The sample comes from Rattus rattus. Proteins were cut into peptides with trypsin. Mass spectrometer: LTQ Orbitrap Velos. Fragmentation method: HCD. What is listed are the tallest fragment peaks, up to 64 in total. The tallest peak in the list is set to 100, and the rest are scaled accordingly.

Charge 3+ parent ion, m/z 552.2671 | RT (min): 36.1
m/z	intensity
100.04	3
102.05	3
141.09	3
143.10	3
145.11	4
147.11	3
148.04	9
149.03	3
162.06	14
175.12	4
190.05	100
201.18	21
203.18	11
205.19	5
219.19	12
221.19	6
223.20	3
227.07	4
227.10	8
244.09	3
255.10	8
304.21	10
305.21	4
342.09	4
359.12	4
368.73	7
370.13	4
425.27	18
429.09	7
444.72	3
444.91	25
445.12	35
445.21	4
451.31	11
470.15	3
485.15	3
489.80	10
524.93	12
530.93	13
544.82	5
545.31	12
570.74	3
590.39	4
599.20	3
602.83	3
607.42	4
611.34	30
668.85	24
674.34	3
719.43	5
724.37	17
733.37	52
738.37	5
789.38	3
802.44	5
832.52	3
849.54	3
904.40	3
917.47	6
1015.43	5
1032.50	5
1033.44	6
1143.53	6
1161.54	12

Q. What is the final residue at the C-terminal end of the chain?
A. Lysine [K].

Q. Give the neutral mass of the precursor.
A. A neutral mass of 1653.779 Da follows from (m/z − 1.00728) × 3.

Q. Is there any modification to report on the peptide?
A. The answer is yes: acetylation on the N-terminus, oxidation on M1 and an iTRAQ 8-plex tag on K10.

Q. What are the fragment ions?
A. 102.05 (E immonium), 162.06 (a1), 190.05 (b1), 244.09 (int(DQ)), 255.10 (b2-CH4SO), 304.21 (y2 2+), 305.21 (intact tag), 359.12 (int(DDQ)), 368.73 (y3 2+), 370.13 (b3-CH4SO), 425.27 (y4 2+), 451.31 (y1), 485.15 (b4-CH4SO), 489.80 (y5 2+), 530.93 (precursor-CH4SO 3+), 544.82 (y6-H2O 2+), 545.31 (y6-NH3 2+), 590.39 (y2-NH3), 602.83 (y7-NH3 2+), 607.42 (y2), 611.34 (y7 2+), 668.85 (y8 2+), 719.43 (y3-NH3), 724.37 (y9-H2O 2+), 733.37 (y9 2+), 832.52 (y4-NH3), 849.54 (y4)

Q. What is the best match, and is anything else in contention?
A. [Acetyl]-M[Oxidation]EDDQELERK[iTRAQ8plex] [high]

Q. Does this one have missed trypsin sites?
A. Missed sites: 1, after R9.